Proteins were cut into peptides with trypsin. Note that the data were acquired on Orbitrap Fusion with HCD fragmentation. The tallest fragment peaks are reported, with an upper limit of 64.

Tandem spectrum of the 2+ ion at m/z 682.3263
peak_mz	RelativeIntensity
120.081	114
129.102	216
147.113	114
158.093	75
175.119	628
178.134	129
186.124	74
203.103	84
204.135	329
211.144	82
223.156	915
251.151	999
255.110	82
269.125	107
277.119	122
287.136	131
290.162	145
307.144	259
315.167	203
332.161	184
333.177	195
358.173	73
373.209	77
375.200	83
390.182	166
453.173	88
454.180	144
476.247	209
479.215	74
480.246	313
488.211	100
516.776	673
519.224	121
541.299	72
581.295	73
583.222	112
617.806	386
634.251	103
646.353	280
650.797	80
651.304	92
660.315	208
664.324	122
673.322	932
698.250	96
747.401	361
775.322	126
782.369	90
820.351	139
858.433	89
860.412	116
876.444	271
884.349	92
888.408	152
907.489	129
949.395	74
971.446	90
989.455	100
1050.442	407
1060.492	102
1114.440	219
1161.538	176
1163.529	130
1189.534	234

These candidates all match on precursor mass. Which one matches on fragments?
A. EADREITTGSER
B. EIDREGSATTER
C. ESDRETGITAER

It is C, ESDRETGITAER. For the b and y ions, the match counts are 4 for A, 5 for B and 14 for C.

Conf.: almost certain
Peak annotations: 158.093 y1-NH3 | 175.119 y1 | 287.136 y2-NH3 | 315.167 y6-NH3++ | 358.173 y3-NH3 | 373.209 internal TGIT | 375.200 y3 | 476.247 y4 | 488.211 b4 | 516.776 y9++ | 617.806 y11++ | 646.353 y6 | 673.322 precursor-H2O++ | 747.401 y7 | 775.322 b7 | 858.433 y8-H2O | 860.412 a8 | 876.444 y8 | 888.408 b8 | 971.446 b9-H2O | 989.455 b9 | 1060.492 b10 | 1161.538 a11 | 1189.534 b11